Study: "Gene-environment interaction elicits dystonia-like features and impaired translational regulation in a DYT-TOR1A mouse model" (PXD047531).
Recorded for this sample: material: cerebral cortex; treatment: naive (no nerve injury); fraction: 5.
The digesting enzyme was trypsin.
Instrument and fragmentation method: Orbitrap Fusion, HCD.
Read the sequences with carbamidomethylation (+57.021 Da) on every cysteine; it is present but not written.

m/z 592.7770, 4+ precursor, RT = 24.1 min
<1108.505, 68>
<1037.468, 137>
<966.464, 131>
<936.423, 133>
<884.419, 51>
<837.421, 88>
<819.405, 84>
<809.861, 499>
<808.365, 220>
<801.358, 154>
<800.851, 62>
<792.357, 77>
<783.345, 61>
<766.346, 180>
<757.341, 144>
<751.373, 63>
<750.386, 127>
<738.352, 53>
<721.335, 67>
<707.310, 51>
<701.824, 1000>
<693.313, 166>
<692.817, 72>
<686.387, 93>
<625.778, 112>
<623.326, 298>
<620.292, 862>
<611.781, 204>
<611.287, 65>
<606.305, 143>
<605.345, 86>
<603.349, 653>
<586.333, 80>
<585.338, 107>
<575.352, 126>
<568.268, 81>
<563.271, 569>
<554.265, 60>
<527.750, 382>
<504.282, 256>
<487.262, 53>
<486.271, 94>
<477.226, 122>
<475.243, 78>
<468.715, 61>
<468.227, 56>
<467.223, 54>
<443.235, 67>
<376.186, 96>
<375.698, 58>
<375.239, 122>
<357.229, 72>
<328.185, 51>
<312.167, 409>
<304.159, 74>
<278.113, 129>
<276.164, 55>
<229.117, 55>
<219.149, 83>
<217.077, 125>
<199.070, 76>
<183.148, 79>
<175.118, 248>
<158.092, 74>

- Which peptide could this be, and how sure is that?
  KFVEVM[Oxidation]SEYNATQSDYRER
Est. probability: 0.99

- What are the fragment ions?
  {"158.09": "y1-NH3", "175.12": "y1", "229.12": "internal VE", "278.11": "internal YN", "304.16": "y2", "312.17": "y4 2+", "328.19": "internal VEV", "357.23": "b3-H2O", "375.24": "b3", "375.70": "b6 2+", "376.19": "internal FVE", "443.24": "y3-NH3", "468.23": "y7-H2O 2+", "468.72": "y7-NH3 2+", "477.23": "y7 2+", "486.27": "b4-H2O", "487.26": "b4-NH3", "504.28": "b4", "527.75": "y8 2+", "554.27": "y9-H2O 2+", "563.27": "y9 2+", "585.34": "b5-H2O", "586.33": "b5-NH3", "603.35": "b5", "606.31": "y4-NH3", "611.29": "y10-H2O 2+", "611.78": "y10-NH3 2+", "620.29": "y10 2+", "623.33": "y4", "686.39": "b6-CH4SO", "692.82": "y11-H2O 2+", "693.31": "y11-NH3 2+", "701.82": "y11 2+", "721.34": "y5-NH3", "738.35": "y5", "750.39": "b6", "757.34": "y12-H2O 2+", "766.35": "y12 2+", "800.85": "y13-H2O 2+", "808.37": "y6-NH3", "809.86": "y13 2+", "819.41": "b7-H2O", "837.42": "b7", "936.42": "y7-NH3", "966.46": "b8", "1037.47": "y8-NH3", "1108.51": "y9-NH3"}

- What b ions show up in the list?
  b3, b4, b5, b6, b7 and b8.

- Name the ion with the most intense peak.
  m/z 701.824, ion y11 2+, the last 11 residues (YNATQSDYRER), charge 2+.